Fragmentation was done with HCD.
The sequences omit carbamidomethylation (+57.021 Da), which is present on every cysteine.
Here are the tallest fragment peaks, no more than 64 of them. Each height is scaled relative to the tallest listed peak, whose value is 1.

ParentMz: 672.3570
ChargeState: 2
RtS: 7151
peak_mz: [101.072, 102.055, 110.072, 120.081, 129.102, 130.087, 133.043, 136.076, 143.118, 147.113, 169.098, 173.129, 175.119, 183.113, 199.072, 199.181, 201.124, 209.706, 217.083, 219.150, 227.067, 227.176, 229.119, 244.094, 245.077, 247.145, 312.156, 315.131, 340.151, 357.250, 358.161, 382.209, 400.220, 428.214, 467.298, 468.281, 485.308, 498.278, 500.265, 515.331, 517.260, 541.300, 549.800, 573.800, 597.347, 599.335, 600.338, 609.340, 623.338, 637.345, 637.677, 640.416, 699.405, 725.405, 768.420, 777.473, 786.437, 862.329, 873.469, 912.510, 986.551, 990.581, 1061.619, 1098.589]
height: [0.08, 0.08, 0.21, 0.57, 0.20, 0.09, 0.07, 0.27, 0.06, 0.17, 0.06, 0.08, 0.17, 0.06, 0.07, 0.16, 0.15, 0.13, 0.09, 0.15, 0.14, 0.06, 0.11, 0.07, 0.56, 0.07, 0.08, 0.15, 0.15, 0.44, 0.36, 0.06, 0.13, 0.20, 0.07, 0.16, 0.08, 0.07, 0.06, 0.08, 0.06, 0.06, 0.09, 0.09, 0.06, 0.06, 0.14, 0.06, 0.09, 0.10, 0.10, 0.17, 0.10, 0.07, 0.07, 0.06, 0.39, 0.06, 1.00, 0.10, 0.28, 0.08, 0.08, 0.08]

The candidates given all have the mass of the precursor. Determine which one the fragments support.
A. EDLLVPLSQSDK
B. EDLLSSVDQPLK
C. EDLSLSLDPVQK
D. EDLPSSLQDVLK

B

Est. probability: 99%
Annotated peaks: y1 +K (147.113) | y3 +PL (357.250) | y4 +Q (485.308) | y5 +D (600.338) | y6 +V (699.405) | y7 +S (786.437) | y8 +S (873.469) | y9 +L (986.551) | b2 +ED (245.077) | b3 +L (358.161) | y1-H2O (129.102) | y1-NH3 (130.087) | y4-H2O (467.298) | y4-NH3 (468.281) | y7-H2O (768.420) | b2-H2O (227.067) | b3-H2O (340.151) | a1 (102.055) | a2 (217.083) | LS-CO internal (173.129) | LS-H2O internal (183.113) | LL-CO internal (199.181) | LS internal (201.124) | LL internal (227.176) | DL internal (229.119) | DQ internal (244.094) | imm Q (101.072)